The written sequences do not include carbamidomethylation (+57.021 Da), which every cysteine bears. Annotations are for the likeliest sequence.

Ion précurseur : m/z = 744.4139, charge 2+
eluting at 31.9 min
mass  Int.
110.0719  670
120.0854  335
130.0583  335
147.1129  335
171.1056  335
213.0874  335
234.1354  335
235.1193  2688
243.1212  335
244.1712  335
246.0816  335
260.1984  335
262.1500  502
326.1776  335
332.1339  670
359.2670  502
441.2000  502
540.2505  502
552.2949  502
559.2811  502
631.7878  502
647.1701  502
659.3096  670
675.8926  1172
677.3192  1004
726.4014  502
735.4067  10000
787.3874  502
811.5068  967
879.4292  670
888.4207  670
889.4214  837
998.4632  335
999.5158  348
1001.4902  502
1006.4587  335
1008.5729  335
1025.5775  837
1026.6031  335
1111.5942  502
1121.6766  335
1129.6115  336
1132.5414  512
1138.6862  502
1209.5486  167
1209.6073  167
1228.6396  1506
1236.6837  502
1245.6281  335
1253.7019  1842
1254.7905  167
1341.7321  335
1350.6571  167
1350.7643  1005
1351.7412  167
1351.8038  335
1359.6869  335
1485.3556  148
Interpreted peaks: 147.1129 = y1 +K, 260.1984 = y2 +I, 359.2670 = y3 +V, 811.5068 = y7, 1138.6862 = y10 +IDV, 1253.7019 = y11 +D, 1350.7643 = y12 +P, 675.8926 = y12++, 235.1193 = b2 +HP, 677.3192 = b6, 888.4207 = b8 +PN, 1001.4902 = b9 +L, 1228.6396 = b11 +QV, 1341.7321 = b12 +I, 1008.5729 = y9-NH3, 1121.6766 = y10-NH3, 1236.6837 = y11-NH3, 332.1339 = b3-H2O, 659.3096 = b6-H2O, 735.4067 = parent-H2O++, 213.0874 = int. PD, 441.2000 = int. PDID, 110.0719 = Imm-H
Shortlist:
1. HPDIDVPNLQVIK (0.99)
Modifications: none
Calculated monoisotopic mass: 1486.8144 Da
Backbone bonds with an ion: 9 of 12
Precursor neutral mass: 1486.813 Da
Stretches of unproven order: I4-V6, P7-N8

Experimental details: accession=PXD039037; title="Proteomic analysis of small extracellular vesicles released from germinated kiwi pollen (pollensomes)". The sample under study is from Actinidia chinensis. Sample conditions: material: extracellular vesicles from pollen; treatment: germinated pollen; medium: germination medium (10% sucrose, boric acid, calcium nitrate). Digestion of the proteins employed trypsin. Instrument of acquisition: TripleTOF 6600.